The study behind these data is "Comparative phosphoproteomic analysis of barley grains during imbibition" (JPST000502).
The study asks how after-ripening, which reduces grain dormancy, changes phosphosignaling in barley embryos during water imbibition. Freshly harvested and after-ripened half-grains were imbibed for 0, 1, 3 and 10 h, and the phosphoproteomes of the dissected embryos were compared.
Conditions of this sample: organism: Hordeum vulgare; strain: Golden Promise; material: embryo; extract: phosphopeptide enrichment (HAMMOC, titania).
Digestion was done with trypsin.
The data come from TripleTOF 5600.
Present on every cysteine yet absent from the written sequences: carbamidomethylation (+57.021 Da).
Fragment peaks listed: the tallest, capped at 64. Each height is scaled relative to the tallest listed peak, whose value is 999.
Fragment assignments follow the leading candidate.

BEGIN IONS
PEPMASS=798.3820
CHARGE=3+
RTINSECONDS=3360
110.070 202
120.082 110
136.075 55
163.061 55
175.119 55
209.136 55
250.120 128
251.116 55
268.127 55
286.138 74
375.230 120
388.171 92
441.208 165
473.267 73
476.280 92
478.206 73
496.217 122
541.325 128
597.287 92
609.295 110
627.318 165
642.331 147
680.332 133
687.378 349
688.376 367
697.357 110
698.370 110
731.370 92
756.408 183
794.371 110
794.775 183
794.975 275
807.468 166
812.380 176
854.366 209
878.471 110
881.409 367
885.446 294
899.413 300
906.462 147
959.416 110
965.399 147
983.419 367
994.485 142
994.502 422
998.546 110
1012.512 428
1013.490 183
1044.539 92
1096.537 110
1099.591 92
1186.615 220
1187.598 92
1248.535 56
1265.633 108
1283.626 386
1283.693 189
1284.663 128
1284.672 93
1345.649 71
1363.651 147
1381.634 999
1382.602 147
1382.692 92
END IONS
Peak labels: y1+ (175.119), y3+ (375.230), y4+ (476.280), y6+ (687.378), y7+ (854.366), y8+ (983.419), y12+ (1381.634), b6+ (627.318), b8+ (812.380), b9+ (899.413), b10+ (1012.512), b18++ (959.416), y7-H3PO4+ (756.408), y8-H3PO4+ (885.446), y8-H2O+ (965.399), y9-H3PO4+ (998.546), y10-H3PO4+ (1099.591), y11-H3PO4+ (1186.615), y12-H2O+ (1363.651), y12-H3PO4++ (642.331), b5-H2O+ (496.217), b6-H2O+ (609.295), b7-H2O+ (680.332), b8-H2O+ (794.371), b9-H2O+ (881.409), b9-H2O++ (441.208), b10-H2O+ (994.502), b14-NH3++ (697.357), int PST-H2O (268.127), int PST (286.138), imm. H (110.070)
Hits:
#1 SSHTTIANSLPSTLES[Phospho]PNTSIR | almost certain
Mods: phosphorylation on S16
Calculated mass: 2392.1271 Da
Backbone bonds with an ion: 10 of 21
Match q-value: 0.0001
Measured neutral mass: 2392.124 Da